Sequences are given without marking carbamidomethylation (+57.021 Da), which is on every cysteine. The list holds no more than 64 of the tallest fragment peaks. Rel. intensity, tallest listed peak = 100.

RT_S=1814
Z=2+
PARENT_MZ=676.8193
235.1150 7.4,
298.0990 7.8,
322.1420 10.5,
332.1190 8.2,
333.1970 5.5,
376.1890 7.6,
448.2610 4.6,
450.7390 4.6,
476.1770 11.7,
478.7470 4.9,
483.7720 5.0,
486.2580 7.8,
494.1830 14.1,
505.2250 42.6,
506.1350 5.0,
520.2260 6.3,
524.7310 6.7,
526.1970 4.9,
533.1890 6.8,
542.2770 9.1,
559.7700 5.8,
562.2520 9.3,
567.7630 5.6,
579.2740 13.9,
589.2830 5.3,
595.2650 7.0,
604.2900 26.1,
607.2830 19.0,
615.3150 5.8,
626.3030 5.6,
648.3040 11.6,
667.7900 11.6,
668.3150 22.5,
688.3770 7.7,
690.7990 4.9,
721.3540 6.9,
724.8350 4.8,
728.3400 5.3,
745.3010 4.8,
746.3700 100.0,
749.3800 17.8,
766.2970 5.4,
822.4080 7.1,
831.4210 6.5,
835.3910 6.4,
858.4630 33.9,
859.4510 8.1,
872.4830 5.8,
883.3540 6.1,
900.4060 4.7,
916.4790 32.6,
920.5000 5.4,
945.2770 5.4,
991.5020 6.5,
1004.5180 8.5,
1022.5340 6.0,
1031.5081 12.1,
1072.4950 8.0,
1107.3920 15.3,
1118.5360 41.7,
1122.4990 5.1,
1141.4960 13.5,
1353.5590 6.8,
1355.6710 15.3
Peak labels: 376.1890 -> y4, 505.2250 -> y5, 604.2900 -> y6, 746.3700 -> y8, 859.4510 -> y9, 916.4790 -> y10, 1031.5081 -> y11, 1118.5360 -> y12, 559.7700 -> y12^2+, 322.1420 -> b3, 494.1830 -> b5, 607.2830 -> b6, 476.1770 -> b5-H2O, 668.3150 -> precursor-NH3^2+
Shortlist: {"SFSDGLAAVEN(deam)GGK": 0.90}
PTMs: deamidation on N11
Molecular formula: C57H89N15O23
Intensity explained: 47%
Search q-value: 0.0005
Protein's organism: Flavobacterium johnsoniae
Observed mass: 1351.624 Da
Stretches of unproven order: S1-F2, N11-K14

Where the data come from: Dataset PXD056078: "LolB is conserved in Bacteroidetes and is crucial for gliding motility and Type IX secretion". Origin (species): Flavobacterium johnsoniae. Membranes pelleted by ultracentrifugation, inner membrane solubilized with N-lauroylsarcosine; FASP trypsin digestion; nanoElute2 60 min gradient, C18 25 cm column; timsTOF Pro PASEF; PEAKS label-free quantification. Protease for the digest: trypsin. The peptides were measured on timsTOF Pro.